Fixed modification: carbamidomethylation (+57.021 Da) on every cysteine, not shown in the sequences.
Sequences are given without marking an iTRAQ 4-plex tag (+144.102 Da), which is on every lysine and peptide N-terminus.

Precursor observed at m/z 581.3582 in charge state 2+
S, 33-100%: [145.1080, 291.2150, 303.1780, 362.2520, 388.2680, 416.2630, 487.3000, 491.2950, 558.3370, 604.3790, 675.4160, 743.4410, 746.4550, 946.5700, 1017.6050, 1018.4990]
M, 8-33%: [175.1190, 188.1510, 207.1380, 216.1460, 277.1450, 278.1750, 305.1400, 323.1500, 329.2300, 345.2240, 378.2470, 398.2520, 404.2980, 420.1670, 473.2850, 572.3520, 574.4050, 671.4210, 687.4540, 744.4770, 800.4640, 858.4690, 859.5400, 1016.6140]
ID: ASIAALEAK
ID confidence: confident
PTMs: only the fixed ones
Calculated mass: 1160.7009 Da
Share of listed intensity explained: 67%
Backbone bonds with an ion: 8 of 8
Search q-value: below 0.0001
Protein's organism: Mus musculus
Fragment annotation: 145.1080 intact tag, 188.1510 a1+, 216.1460 b1+, 291.2150 y1+, 303.1780 b2+, 345.2240 y2-NH3+, 362.2520 y2+, 388.2680 a3+, 398.2520 b3-H2O+, 416.2630 b3+, 473.2850 y3-H2O+, 487.3000 b4+, 491.2950 y3+, 558.3370 b5+, 572.3520 precursor-H2O++, 604.3790 y4+, 671.4210 b6+, 675.4160 y5+, 746.4550 y6+, 800.4640 b7+, 859.5400 y7+, 946.5700 y8+

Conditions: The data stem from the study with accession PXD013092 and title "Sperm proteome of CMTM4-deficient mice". The origin of the sample is Mus musculus. Sample conditions: material: sperm; itraq mix: Cmtm4 knockout and wild type. Digestion enzyme: trypsin. MS/MS acquired on Q Exactive.